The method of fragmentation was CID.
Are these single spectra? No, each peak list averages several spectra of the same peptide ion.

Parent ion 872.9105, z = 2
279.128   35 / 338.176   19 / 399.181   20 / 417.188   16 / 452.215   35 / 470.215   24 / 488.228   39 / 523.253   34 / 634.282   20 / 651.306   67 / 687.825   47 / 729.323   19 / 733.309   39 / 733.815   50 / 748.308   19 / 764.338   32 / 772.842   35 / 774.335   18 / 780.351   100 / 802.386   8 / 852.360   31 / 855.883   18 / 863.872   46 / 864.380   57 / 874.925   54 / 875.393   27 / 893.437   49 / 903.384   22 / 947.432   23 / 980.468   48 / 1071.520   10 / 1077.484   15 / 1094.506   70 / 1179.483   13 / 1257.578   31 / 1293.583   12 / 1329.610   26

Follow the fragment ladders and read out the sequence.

The precursor has m/z 872.9105 and charge 2+, which gives a neutral mass of 1743.806 Da.

From a start of water plus a proton (19.018), the y ions read from the C-terminal end:
y2 338.176: +319.158 = a mass that would fit R + Y
y3 452.215: +114.039 = N
y4 523.253: +71.038 = A
y6 780.351: +257.098 = a mass that would fit A + W, or E + Q
y7 893.437: +113.086 = L/I
y8 980.468: +87.031 = S
y10 1257.578: +277.110 = a mass that would fit N + Y
What remains between the final y ion and the whole peptide (MH+)? 487.24 = a gap that this step does not resolve

We read the b series from the N-terminus, starting from a proton (1.007):
b 417.188: +416.181 = a gap that this step does not resolve
b 488.228: +71.040 = A
b 651.306: +163.078 = Y
b 1094.506: +443.200 = a gap that this step does not resolve
b 1293.583: +199.077 = a mass that would fit A + Q
The gap from the last b ion to the whole peptide (MH+, less water) is 433.22, which corresponds to a gap that this step does not resolve

b 651.306 plus y 980.468 differs from the neutral mass plus two protons by 114.05 = N
b 1094.506 plus y 780.351 differs from the neutral mass plus two protons by 129.04 = E
b 1094.506 plus y 523.253 differs from the neutral mass plus two protons by 128.06 = Q

These steps get as far as [416.181 Da]AYNSLEQAN[319.158 Da], leaving the gaps open. I and L are not distinguished.

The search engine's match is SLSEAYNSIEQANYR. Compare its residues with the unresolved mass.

416.181 Da is SLSE, whose residues add up to 416.191.
319.158 Da is YR, whose residues add up to 319.164.
The whole peptide comes to 1743.806 Da, against 1743.806 measured.

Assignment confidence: 0.99
Marked peaks: 338.176 y2; 399.181 b4-18; 417.188 b4; 452.215 y3; 470.215 b5-18; 488.228 b5; 523.253 y4; 634.282 y5-17; 651.306 b6; 729.323 y12(2+); 748.308 b7-17; 764.338 y13-17(2+); 772.842 y13(2+); 780.351 y6; 852.360 b8; 863.872 parent-18(2+); 864.380 parent-17(2+); 893.437 y7; 947.432 b9-18; 980.468 y8; 1077.484 b10-17; 1094.506 b10; 1257.578 y10; 1293.583 b12